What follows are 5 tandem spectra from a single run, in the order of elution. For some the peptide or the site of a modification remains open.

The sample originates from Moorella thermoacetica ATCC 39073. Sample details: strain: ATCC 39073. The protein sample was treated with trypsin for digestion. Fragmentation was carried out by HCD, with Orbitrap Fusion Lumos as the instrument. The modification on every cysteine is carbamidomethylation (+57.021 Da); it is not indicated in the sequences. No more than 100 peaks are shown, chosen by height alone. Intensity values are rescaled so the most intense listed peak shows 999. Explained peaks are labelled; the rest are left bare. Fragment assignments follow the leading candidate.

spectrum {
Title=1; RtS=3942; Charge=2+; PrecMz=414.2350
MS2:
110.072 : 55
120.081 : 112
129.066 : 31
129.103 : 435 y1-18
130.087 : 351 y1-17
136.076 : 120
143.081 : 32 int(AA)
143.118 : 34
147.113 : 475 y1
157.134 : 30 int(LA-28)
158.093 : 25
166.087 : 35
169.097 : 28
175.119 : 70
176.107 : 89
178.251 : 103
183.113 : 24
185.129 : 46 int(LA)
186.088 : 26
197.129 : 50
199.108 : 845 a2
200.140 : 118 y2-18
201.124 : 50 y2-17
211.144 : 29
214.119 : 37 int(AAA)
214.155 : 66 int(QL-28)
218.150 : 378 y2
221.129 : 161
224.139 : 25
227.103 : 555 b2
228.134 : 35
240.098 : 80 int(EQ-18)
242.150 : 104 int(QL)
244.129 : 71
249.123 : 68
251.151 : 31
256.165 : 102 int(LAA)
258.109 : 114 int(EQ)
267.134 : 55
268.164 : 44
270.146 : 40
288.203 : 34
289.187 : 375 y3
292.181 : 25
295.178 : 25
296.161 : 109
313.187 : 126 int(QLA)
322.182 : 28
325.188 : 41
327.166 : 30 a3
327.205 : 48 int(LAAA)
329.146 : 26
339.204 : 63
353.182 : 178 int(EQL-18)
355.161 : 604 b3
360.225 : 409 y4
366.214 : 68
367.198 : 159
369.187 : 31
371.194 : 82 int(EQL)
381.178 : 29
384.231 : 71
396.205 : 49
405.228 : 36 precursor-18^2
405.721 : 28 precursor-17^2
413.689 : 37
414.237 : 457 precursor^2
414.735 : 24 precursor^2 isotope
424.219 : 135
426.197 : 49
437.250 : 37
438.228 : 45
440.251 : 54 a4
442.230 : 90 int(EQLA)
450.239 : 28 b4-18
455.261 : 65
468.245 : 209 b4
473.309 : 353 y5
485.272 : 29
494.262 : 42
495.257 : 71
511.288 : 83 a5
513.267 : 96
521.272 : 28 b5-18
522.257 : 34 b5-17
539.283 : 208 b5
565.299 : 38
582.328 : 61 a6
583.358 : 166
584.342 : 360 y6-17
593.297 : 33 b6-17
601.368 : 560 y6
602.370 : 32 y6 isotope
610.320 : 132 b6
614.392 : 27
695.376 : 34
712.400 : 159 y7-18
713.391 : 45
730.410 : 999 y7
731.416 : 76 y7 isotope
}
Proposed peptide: PEQLAAAK
Estimated confidence: confident, 99%
PTMs: none
Chemical formula: C36H62N10O12
Precursor mass error: +0.7 ppm
Explained intensity: 76%
Backbone bonds with an ion: 7 of 7

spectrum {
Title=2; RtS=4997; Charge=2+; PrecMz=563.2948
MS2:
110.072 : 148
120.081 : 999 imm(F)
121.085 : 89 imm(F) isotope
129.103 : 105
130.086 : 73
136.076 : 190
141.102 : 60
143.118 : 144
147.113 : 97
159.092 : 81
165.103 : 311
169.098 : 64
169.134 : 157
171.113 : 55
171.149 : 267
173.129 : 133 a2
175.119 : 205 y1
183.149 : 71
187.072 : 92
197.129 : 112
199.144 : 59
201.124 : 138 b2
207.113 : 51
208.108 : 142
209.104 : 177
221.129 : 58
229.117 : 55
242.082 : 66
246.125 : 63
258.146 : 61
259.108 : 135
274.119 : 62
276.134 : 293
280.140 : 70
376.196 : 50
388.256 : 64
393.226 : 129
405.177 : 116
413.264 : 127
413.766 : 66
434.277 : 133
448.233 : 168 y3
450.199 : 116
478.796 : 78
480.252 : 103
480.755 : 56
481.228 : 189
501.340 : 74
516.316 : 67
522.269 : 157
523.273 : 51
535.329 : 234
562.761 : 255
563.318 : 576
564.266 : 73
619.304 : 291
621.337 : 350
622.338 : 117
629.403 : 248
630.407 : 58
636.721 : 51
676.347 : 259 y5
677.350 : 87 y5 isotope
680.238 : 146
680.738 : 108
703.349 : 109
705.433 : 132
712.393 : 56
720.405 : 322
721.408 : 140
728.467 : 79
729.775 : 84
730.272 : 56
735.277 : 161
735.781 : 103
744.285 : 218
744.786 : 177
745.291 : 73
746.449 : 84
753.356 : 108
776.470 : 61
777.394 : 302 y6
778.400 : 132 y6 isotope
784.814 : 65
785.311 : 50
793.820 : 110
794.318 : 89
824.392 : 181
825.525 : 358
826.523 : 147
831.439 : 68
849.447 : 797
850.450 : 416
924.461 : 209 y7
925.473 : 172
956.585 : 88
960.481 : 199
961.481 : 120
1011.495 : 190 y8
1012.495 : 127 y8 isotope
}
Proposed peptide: LSFTLDLCR selected as M+1
Estimated confidence: probable, 90%
PTMs: only the fixed ones
Chemical formula: C49H81N13O15S
Explained intensity: 20%
Backbone bonds with an ion: 6 of 8

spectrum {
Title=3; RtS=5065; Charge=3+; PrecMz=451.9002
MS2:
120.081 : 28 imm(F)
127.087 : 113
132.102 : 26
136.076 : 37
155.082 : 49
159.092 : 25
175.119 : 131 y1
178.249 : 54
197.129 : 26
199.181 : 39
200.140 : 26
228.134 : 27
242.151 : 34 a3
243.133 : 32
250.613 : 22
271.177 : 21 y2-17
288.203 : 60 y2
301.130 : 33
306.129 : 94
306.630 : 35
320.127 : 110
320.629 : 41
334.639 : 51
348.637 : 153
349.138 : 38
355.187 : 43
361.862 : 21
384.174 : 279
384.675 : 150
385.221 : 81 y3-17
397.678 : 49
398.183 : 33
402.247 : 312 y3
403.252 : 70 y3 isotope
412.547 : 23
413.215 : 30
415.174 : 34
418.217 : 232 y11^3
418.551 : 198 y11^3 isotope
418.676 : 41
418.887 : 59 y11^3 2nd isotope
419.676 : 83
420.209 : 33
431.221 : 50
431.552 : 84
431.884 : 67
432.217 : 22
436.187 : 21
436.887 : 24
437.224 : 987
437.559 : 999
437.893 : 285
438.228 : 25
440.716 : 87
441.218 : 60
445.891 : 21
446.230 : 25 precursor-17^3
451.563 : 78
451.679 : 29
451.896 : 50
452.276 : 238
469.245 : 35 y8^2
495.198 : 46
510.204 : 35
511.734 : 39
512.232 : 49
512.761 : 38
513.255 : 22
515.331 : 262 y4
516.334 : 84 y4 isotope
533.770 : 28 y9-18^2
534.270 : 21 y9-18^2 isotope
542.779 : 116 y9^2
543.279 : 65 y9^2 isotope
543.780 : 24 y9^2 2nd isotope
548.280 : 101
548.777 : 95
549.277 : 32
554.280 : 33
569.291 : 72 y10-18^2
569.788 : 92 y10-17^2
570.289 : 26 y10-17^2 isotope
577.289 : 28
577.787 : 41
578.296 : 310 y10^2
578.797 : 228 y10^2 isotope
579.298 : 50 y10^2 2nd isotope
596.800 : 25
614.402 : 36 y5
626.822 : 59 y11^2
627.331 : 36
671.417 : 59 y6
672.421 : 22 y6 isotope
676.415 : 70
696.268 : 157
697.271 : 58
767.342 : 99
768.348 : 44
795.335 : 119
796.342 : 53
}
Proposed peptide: TPAFVEGVINLR with a calcium ion in place of two protons (+37.947 Da) (unlocalised)
Estimated confidence: probable, 90%

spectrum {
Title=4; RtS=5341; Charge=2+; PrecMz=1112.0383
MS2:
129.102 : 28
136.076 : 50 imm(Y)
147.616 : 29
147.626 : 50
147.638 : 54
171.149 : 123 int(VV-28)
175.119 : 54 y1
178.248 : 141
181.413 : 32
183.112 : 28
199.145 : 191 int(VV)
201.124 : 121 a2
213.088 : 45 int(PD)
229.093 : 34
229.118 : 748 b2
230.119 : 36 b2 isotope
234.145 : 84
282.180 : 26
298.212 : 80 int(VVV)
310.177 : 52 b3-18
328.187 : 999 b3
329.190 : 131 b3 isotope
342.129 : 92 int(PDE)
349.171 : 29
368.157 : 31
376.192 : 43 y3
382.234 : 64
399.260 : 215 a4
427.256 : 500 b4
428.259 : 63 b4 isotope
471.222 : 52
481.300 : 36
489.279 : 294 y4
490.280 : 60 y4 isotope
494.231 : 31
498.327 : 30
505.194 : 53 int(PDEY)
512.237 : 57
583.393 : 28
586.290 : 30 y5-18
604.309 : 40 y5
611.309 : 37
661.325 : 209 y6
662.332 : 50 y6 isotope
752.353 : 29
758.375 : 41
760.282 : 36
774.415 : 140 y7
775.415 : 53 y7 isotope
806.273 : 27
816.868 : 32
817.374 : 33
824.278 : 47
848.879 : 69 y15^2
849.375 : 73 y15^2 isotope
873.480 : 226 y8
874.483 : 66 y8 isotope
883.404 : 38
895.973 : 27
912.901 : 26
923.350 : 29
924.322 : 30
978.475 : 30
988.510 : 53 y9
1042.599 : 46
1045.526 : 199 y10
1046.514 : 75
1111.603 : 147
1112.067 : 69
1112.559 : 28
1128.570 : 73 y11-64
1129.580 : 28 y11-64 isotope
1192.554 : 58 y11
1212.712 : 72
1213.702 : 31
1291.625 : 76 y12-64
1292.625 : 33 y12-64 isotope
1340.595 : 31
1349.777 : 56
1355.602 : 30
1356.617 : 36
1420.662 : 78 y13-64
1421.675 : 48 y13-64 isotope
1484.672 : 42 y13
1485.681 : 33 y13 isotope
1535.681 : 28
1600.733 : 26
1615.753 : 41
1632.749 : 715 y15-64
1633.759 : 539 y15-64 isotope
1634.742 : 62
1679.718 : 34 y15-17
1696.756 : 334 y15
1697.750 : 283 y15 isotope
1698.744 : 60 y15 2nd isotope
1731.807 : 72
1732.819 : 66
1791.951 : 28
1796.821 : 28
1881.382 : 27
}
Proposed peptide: VEVVVPDEYM(ox)GDVIGDLNSR selected as M+1
Estimated confidence: confident, 99%
PTMs: oxidation on M10
Chemical formula: C95H152N24O35S
Explained intensity: 77%
Backbone bonds with an ion: 15 of 19

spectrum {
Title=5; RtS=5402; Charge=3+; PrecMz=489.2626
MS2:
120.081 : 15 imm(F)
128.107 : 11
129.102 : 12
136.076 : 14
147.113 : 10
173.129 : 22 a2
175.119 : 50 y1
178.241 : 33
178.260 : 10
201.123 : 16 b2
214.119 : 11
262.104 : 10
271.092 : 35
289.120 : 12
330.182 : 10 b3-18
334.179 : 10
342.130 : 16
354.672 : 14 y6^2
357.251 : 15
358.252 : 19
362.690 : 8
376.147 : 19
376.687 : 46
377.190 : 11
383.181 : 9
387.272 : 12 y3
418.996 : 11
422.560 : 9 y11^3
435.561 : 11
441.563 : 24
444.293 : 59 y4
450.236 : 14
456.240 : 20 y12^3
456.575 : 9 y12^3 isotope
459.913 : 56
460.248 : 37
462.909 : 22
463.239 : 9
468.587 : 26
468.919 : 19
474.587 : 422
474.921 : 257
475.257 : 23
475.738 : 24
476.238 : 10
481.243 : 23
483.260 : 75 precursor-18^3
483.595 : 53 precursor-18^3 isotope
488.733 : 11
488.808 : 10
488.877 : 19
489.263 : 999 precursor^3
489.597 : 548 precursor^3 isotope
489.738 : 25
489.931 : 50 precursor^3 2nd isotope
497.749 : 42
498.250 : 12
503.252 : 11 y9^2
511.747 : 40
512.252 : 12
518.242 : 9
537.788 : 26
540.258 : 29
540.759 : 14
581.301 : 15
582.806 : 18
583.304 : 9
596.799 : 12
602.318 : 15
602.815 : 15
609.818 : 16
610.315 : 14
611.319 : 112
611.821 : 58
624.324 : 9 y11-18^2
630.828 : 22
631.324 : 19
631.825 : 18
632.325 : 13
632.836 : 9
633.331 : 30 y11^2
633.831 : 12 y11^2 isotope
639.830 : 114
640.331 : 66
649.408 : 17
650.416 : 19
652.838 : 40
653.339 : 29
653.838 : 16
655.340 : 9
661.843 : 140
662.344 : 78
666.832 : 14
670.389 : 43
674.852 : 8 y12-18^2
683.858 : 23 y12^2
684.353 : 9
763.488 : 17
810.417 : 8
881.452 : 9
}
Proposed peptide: VTFLPVTPEGLVR and a calcium ion in place of two protons (+37.947 Da), position not fixed by the fragments
Estimated confidence: likely, 75%